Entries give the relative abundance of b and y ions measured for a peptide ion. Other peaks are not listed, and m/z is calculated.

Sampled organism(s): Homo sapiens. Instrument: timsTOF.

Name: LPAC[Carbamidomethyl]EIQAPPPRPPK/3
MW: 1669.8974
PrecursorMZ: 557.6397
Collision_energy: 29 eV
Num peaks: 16
341.2183 11 y3
346.2161 41 y6 2+
394.7425 100 y7 2+
430.2611 35 y8 2+
442.2119 21 b4
571.2545 24 b5
594.3722 42 y5
684.3385 28 b6
691.4250 50 y6
730.8876 76 y13 2+
779.4139 29 y14 2+
788.4777 68 y7
812.3971 35 b7
859.5148 11 y8
883.4342 29 b8
987.5734 14 y9

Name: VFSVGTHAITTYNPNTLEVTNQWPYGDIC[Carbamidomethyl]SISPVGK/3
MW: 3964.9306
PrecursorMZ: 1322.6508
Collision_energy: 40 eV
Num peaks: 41
334.1761 20 b3
400.2554 53 y4
433.2445 19 b4
487.2875 100 y5
687.4036 44 y7
696.8450 26 y13 2+
789.8847 39 y14 2+
847.4342 13 y8
853.9140 26 y15 2+
908.9650 7 b17 2+
910.9354 17 y16 2+
912.4938 17 b9
960.5182 19 y9
961.4593 35 y17 2+
973.4863 27 b18 2+
1010.9935 33 y18 2+
1013.5414 33 b10
1023.0206 51 b19 2+
1073.5444 34 b20 2+
1075.5148 25 y19 2+
1075.5452 16 y10
1114.5891 28 b11
1130.5659 23 b21 2+
1132.0568 18 y20 2+
1132.5667 20 y11
1194.5951 58 b22 2+
1277.6525 18 b12
1287.6348 31 b23 2+
1288.1285 45 y23 2+
1295.6300 19 y12
1345.1499 31 y24 2+
1391.6954 13 b13
1392.6827 28 y13
1417.6929 32 b25 2+
1477.2054 40 y26 2+
1503.7170 20 b27 2+
1527.7292 35 y27 2+
1560.2590 21 b28 2+
1578.7621 27 y14
1584.2714 19 y28 2+
1602.7911 11 b15

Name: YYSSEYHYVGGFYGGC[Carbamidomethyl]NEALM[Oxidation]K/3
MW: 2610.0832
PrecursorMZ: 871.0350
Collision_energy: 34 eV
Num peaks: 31
327.1339 32 b2
407.2323 46 y3
414.1660 27 b3
441.1964 55 y7 2+
469.7072 100 y8 2+
478.2694 33 y4
498.2179 21 y9 2+
501.1980 24 b4
579.7496 63 y10 2+
596.7509 34 b9 2+
607.3120 35 y5
653.7724 56 b11 2+
721.3549 87 y6
727.3066 59 b12 2+
793.3039 46 b6
808.8383 36 b13 2+
837.3490 38 b14 2+
930.3629 29 b7
938.4070 24 y8
995.4285 16 y9
1099.4695 49 y19 2+
1142.9855 71 y20 2+
1158.4918 34 y10
1159.4784 21 b20 2+
1192.4945 55 b9
1224.5172 39 y21 2+
1249.5160 25 b10
1306.5375 23 b11
1419.6031 21 y13
1453.6060 18 b12
1673.6907 16 b14

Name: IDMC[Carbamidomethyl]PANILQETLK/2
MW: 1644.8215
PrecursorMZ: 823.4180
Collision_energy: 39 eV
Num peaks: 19
229.1183 41 b2
360.1588 64 b3
361.2445 32 y3
490.2871 29 y4
520.1894 100 b4
617.2422 19 b5
618.3457 26 y5
688.2793 29 b6
731.4298 76 y6
802.3222 16 b7
844.5139 29 y7
915.4063 36 b8
958.5568 13 y8
1028.4904 18 b9
1029.5939 30 y9
1126.6466 93 y10
1156.5490 12 b10
1286.6772 46 y11
1417.7178 15 y12

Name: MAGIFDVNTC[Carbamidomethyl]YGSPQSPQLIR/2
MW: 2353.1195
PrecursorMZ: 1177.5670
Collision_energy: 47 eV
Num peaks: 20
260.1064 100 b3
373.1904 46 b4
520.2588 85 b5
626.3984 68 y5
635.2858 69 b6
713.4304 22 y6
734.3542 98 b7
841.4890 60 y7
848.3971 46 b8
938.5418 37 y8
949.4448 25 b9
1025.5739 34 y9
1082.5953 30 y10
1109.4755 60 b10
1272.5388 39 b11
1329.5602 75 b12
1405.6892 46 y12
1416.5923 54 b13
1506.7369 25 y13
1620.7799 26 y14